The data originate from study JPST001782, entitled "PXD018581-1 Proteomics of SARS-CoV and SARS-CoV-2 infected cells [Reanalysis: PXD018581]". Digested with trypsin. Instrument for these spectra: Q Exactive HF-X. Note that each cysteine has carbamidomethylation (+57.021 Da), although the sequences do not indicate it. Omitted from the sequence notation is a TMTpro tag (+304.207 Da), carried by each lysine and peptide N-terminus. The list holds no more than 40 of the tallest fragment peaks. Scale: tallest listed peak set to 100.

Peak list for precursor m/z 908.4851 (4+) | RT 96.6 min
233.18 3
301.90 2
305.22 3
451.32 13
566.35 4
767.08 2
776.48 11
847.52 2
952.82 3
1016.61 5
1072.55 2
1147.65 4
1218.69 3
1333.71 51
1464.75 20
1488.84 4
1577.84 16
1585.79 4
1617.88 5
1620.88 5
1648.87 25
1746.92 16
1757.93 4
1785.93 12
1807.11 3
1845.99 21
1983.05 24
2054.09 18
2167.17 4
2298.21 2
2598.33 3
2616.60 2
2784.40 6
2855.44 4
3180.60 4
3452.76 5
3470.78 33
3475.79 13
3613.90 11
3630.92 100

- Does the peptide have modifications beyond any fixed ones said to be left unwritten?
  No, none.

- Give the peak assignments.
  451.32	y1 +K
566.35	y2 +D
776.48	y4 +PL
847.52	y5 +A
1488.84	y11
1617.88	y12 +E
1746.92	y13 +E
1845.99	y14 +V
1983.05	y15 +H
2054.09	y16 +A
2167.17	y17 +L
2298.21	y18 +M
1016.61	b6
1147.65	b7 +M
1218.69	b8 +A
1333.71	b9 +D
1464.75	b10 +M
1577.84	b11 +L
1648.87	b12 +A
1785.93	b13 +H
2598.33	b20
2784.40	b22 +GE
2855.44	b23 +A
3180.60	b26 +PLD
1620.88	a12
1757.93	a13
3630.92	precursor
305.22	tag ion

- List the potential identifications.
  RLEEALMADMLAHVEELARDGEAPLDK
How sure: 99%

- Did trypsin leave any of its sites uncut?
  Missed after R1 and R19; count 2.